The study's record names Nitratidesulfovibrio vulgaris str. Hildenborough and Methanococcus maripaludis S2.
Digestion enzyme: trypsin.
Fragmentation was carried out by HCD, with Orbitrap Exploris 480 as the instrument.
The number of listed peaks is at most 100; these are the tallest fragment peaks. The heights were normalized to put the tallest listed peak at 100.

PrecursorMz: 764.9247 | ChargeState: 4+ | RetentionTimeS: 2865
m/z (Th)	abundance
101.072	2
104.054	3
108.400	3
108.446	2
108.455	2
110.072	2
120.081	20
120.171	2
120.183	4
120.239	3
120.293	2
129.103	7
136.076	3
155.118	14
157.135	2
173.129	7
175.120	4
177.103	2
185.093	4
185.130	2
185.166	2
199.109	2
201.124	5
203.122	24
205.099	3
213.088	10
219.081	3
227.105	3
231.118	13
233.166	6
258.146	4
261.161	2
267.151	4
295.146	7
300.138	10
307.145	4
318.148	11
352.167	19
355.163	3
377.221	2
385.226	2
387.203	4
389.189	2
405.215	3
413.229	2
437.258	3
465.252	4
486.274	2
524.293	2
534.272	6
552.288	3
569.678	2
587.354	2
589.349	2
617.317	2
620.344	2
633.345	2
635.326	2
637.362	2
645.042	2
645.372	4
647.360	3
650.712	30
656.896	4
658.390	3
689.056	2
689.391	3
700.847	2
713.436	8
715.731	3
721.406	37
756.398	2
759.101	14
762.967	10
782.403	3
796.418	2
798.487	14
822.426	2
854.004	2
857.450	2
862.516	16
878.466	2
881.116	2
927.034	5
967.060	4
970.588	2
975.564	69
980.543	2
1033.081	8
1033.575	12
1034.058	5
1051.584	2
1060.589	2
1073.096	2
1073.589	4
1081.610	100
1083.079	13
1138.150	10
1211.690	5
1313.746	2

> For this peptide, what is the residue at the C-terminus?
Residue: arginine (R).

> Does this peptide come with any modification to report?
No, none.

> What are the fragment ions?
101.072 [immonium Q], 104.054 [immonium M], 120.081 [immonium F], 173.129 [internal SL-28], 175.120 [y1], 177.103 [internal GF-28], 185.093 [internal PD-28], 199.109 [internal PE-28], 201.124 [internal SL], 203.122 [a2], 205.099 [internal GF], 213.088 [internal PD], 219.081 [internal MS], 227.105 [internal PE], 231.118 [b2], 233.166 [internal FL-28], 258.146 [internal SLG], 261.161 [internal FL], 267.151 [internal FF-28], 295.146 [internal FF], 300.138 [b3-18], 318.148 [b3], 352.167 [internal GFF], 355.163 [internal PEQ], 389.189 [internal MSLG], 405.215 [internal SLGF], 413.229 [b4-18], 465.252 [internal LGFF], 589.349 [y5], 617.317 [b6-18], 635.326 [b6], 650.712 [y17^3], 656.896 [y11^2], 689.056 [y18^3], 689.391 [y18^3 iso1], 713.436 [y12^2], 721.406 [y19^3], 759.101 [y20^3], 762.967 [y13^2], 782.403 [b7], 798.487 [y14^2], 854.004 [y15-17^2], 862.516 [y15^2], 927.034 [y16^2], 967.060 [y17-17^2], 970.588 [y9], 975.564 [y17^2], 1033.081 [y18^2], 1033.575 [y18^2 iso1], 1073.096 [y19-17^2], 1073.589 [y19-17^2 iso1], 1081.610 [y19^2], 1138.150 [y20^2], 1211.690 [y21^2]

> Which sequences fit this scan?
VMSLGFFLPDPEQAVIWRGPVKMGLIR (confidence 99%)

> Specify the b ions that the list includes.
b2, b3, b6 and b7.

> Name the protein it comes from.
Iron-sulfur cluster carrier protein (DVU_2109, Q72A88, Nitratidesulfovibrio vulgaris), residues 148 to 174.

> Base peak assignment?
The ion observed at m/z 1081.610 is y19^2. It represents the last 19 residues (PDPEQAVIWRGPVKMGLIR), charge 2+.